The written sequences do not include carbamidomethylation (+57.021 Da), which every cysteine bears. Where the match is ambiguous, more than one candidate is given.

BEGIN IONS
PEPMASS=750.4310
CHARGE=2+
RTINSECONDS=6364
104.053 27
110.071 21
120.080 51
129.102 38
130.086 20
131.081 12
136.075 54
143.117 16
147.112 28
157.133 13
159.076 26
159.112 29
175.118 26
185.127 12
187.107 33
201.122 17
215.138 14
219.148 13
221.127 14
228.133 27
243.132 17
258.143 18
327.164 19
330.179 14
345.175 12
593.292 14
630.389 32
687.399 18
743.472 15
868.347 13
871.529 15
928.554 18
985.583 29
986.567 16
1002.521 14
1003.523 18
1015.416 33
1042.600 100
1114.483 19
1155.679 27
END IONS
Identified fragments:
175.118  y1
630.389  y6
743.472  y7
871.529  y9
928.554  y10
1042.600  y12
1155.679  y13
187.107  b2
345.175  b4
327.164  b4-H2O
159.112  a2
228.133  LGG internal
258.143  VGT internal
Peptide call: SVGTLGGGGALGSLVVR (confidence 99%)
PTMs: none | Matched intensity: 39% | Bond coverage: 8 of 16 | Species: Sparus aurata | Precursor neutral mass: 1498.847 Da | Order not shown by the fragments: S1-V2, G3-T4, G9-A10, G12-V16

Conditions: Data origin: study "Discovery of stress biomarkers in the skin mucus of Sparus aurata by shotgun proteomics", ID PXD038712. The sample material stems from Sparus aurata. Recorded for this sample: material: skin mucus; treatment: hypoxia. Digestion of the proteins employed trypsin. Acquired on Q Exactive.